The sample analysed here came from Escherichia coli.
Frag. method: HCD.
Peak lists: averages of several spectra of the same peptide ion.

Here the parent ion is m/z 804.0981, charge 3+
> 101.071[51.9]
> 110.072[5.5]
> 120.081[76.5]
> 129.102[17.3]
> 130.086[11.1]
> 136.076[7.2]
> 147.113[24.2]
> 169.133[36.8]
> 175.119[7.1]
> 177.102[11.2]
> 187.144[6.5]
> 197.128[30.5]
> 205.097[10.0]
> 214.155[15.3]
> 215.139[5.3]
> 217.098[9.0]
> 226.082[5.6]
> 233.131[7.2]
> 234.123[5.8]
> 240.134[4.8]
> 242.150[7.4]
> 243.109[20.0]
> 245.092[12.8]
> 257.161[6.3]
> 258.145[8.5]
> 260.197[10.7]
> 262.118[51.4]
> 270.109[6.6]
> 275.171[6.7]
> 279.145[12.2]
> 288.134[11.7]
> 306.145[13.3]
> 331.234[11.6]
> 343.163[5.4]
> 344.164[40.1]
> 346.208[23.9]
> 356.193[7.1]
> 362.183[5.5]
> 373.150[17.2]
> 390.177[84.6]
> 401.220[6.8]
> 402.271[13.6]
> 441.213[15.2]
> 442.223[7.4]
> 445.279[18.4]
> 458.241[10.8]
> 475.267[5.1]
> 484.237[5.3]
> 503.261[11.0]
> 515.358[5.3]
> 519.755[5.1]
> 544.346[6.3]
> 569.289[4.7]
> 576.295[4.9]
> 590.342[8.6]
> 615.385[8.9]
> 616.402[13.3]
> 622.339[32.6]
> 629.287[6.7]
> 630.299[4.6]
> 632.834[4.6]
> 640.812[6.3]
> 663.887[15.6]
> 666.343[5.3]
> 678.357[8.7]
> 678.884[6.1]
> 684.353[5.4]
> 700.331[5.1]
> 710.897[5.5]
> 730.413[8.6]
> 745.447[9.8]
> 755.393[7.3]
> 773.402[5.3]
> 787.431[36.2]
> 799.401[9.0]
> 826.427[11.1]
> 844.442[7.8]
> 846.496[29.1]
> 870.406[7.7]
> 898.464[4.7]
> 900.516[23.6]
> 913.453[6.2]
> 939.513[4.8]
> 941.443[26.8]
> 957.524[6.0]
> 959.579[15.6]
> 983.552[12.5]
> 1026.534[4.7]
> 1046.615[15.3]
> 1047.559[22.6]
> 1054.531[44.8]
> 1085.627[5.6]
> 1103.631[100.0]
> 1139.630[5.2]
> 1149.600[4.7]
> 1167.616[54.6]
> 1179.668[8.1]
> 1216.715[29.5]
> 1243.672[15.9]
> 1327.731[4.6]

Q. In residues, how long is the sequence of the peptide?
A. 24 amino acid residues.

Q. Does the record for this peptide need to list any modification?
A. Yes, it is modified: oxidation on M15.

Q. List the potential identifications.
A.
#1 GFTLAGADHAIIPVM(ox)LGDAVVAQK: high

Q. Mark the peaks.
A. 120.081 (immonium F), 1167.616 (b12), 101.071 (immonium Q), 1054.531 (b11), 344.164 (int. PVM(ox)), 169.133 (int. PV-CO), 787.431 (y8), 622.339 (y12++), 197.128 (int. PV), 941.443 (b10), 147.113 (y1), 346.208 (y3), 900.516 (y9), 1047.559 (y10), 445.279 (y4), 129.102 (y1-H2O), 1243.672 (y12), 306.145 (b3), 983.552 (y10-CH4SO), 288.134 (b3-H2O), 177.102 (a2), 130.086 (y1-NH3), 205.097 (b2), 615.385 (y6), 590.342 (y12-CH4SO++), 730.413 (y7), 258.145 (y2-NH3), 1179.668 (y12-CH4SO), 870.406 (b9), 242.150 (int. LAG), 401.220 (b4-H2O), 275.171 (y2), 629.287 (int. PVM(ox)LGD), 187.144 (int. TL-CO), 544.346 (y5), 257.161 (y2-H2O), 913.453 (a10), 678.884 (y13++), 110.072 (immonium H), 343.163 (int. GDAV), 215.139 (int. TL), 1139.630 (a12), 1026.534 (a11), 898.464 (b18++), 1149.600 (b12-H2O), 632.834 (b13++), 630.299 (int. PVM(ox)LGD M+1)

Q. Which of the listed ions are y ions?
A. y1, y2, y3, y4, y5, y6, y7, y8, y9, y10, y12 and y13.

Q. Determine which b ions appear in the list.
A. b2, b3, b9, b10, b11, b12, b13 and b18.